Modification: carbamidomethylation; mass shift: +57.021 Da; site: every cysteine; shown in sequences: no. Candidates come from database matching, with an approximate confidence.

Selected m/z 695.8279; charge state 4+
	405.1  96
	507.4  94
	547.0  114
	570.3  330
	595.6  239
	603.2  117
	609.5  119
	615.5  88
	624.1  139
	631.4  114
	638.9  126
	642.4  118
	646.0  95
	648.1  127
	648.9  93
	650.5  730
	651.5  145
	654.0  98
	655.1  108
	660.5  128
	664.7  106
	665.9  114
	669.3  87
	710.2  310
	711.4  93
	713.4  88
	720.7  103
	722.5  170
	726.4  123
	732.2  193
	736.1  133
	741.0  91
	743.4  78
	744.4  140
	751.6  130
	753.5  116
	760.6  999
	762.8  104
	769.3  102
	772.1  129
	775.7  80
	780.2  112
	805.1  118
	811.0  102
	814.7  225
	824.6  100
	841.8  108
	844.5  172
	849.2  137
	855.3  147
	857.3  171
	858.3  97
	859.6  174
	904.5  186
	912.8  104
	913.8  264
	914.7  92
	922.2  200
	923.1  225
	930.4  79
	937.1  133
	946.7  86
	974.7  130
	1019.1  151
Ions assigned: {"570.3": "y11(2+)", "650.5": "y12(2+)", "732.2": "y13(2+)", "760.6": "y14(2+)", "1019.1": "y19(2+)", "631.4": "b6", "744.4": "b7", "904.5": "b8", "922.2": "b17(2+)", "726.4": "b7-H2O", "824.6": "y16(2+) or y8-NH3"}
Putative IDs:
1. WSGQTAICDNGAGYCSNPGIPIGTRK | strong, 90%
Monoisotopic mass: 2779.2806 Da
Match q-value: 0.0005
Source protein: Complement factor B (CFB, P00751)
Position in protein: 151-176
Organism: Homo sapiens
Observed mass: 2779.282 Da

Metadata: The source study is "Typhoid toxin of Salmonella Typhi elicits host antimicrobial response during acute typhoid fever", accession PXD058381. Sample origin: Homo sapiens. Experimental condition: material: blood plasma, immunodepleted of 14 abundant proteins. The proteins had been digested by trypsin. Precursors were fragmented using CID; instrument: LTQ Orbitrap Elite. Expect fragment mass errors of up to 0.5 m/z.